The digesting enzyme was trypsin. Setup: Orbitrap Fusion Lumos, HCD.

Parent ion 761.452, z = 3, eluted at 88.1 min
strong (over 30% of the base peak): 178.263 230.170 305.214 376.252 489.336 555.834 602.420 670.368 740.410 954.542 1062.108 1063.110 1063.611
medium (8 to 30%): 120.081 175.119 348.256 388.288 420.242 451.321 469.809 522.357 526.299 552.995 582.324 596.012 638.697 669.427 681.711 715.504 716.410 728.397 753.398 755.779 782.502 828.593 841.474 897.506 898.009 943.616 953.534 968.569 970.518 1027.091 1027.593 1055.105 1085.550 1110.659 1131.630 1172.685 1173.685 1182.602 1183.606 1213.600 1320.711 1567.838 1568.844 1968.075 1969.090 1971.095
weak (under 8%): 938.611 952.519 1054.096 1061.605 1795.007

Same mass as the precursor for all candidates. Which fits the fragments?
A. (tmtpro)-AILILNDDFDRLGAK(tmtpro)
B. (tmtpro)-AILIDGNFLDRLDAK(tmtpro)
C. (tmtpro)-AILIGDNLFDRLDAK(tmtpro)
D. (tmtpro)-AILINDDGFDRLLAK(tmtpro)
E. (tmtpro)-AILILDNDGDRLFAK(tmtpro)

Chosen: E ((tmtpro)-AILILDNDGDRLFAK(tmtpro)). Matched b and y ions: 12 for A, 8 for B, 8 for C, 8 for D and 18 for E.

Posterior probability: 99%
Ions assigned:
  376.252 b1
  555.834 y7++
  489.336 b2
  602.420 b3
  670.368 y9++
  305.214 whole tag
  715.504 b4
  451.321 y1
  943.616 b6
  469.809 y5++
  669.427 y3
  898.009 y13++ 13C
  522.357 y2
  782.502 y4
  348.256 a1
  1110.659 y7
  1568.844 y11 13C
  755.779 p-NH3+++
  120.081 immonium F
  828.593 b5
  1173.685 b8 13C
  1567.838 y11
  897.506 y13++
  1172.685 b8
  938.611 y5